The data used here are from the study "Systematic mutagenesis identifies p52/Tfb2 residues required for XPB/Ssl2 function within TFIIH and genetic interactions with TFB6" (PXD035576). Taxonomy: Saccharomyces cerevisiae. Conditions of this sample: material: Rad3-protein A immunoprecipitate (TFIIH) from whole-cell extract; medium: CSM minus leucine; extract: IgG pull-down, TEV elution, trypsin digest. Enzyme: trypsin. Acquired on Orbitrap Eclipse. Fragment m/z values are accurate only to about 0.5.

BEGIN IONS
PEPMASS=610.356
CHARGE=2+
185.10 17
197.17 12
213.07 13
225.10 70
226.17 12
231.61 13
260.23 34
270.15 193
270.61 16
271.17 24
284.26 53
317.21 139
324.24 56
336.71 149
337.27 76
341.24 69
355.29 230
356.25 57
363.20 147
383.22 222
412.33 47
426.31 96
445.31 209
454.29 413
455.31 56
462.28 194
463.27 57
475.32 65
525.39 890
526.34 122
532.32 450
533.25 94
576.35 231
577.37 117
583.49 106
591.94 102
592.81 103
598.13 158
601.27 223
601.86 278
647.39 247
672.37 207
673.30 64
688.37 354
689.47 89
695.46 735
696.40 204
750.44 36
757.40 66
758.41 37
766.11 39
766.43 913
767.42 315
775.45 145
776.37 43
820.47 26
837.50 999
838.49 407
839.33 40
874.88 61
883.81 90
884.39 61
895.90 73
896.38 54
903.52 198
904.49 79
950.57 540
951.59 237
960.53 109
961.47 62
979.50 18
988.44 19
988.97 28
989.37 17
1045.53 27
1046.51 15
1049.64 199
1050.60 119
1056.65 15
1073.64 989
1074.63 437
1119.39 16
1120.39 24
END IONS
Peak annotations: 837.50 (y8+) | 1073.64 (b11+) | 766.43 (y7+) | 525.39 (b6+) | 695.46 (y6+) | 950.57 (y9+) | 532.32 (y5+) | 1074.63 (b11+ M+1) | 454.29 (b5+) | 838.49 (y8+ M+1) | 688.37 (b7+) | 767.42 (y7+ M+1) | 951.59 (y9+ M+1) | 355.29 (a4+) | 601.27 (precursor-H2O++) | 383.22 (b4+) | 445.31 (y4+) | 696.40 (y6+ M+1) | 1049.64 (y10+) | 903.52 (b9+) | 270.15 (b3+) | 775.45 (b8+) | 317.21 (y3+) | 526.34 (b6+ M+1) | 1050.60 (y10+ M+1) | 960.53 (b10+) | 426.31 (a5+) | 533.25 (y5+ M+1) | 689.47 (b7+ M+1) | 904.49 (b9+ M+1) | 757.40 (b8-H2O+) | 961.47 (b10+ M+1) | 455.31 (b5+ M+1) | 776.37 (b8+ M+1) | 758.41 (b8-H2O+ M+1) | 260.23 (y2+) | 820.47 (y8-NH3+)
Candidate: VAVIAAYSQGIK [0.99]
Modified residues: none; Calculated monoisotopic mass: 1218.6972 Da; Share of listed intensity explained: 76%; Cleavages seen: 10 of 11; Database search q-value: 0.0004; Stretches of unproven order: V1-A2